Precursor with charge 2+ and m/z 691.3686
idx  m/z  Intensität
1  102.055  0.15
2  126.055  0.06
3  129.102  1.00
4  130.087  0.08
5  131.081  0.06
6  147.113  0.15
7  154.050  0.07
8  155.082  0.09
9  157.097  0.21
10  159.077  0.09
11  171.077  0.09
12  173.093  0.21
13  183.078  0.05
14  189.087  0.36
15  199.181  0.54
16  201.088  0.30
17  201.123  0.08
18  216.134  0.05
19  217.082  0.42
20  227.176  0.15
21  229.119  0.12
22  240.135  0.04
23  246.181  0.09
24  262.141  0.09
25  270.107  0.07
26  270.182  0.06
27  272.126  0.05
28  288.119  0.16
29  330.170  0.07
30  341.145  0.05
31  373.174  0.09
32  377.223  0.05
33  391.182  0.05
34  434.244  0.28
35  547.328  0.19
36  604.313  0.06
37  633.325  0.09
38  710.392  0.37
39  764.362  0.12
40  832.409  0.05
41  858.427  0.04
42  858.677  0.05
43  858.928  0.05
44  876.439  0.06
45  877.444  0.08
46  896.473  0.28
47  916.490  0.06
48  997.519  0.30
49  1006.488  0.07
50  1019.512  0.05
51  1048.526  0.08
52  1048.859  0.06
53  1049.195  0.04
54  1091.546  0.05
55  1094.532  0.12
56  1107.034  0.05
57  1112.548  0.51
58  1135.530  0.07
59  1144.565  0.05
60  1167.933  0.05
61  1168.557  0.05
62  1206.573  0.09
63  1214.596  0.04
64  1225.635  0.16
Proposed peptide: GVIDTWYLGMVK
Confidence: firm
Elemental formula: C65H100N14O17S; Monoisotopic mass: 1380.7112 Da; Share of listed intensity explained: 56%; From protein: F420-non-reducing hydrogenase subunit alpha (vhuA, Q6LWL5); Protein positions: 217-228; Species: Methanococcus maripaludis; Measured neutral mass: 1380.723 Da; Specificity: one end was not made by the enzyme; Residues whose order the peaks leave open: G1-V2
Marked peaks:
129.102  a(2)
1112.548  y(9)
217.082  int. DT
710.392  y(6)
189.087  int. DT-CO
997.519  y(8)
896.473  y(7)
434.244  y(4)
157.097  b(2)
547.328  y(5)
1225.635  y(10)
147.113  y(1)
229.119  int. ID
1094.532  y(9)-H2O
246.181  y(2)
201.123  int. ID-CO
130.087  y(1)-NH3
270.182  b(3)
604.313  y(10)-H2O^2
377.223  y(3)

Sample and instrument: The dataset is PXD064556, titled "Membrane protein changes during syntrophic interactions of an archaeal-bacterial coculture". Species in the dataset: Nitratidesulfovibrio vulgaris str. Hildenborough and Methanococcus maripaludis S2. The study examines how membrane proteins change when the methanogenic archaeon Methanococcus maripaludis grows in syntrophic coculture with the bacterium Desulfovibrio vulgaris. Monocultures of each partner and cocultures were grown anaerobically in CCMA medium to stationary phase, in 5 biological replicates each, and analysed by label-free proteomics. The peptides result from digestion with trypsin. Spectra from Orbitrap Exploris 480, fragmentation method HCD.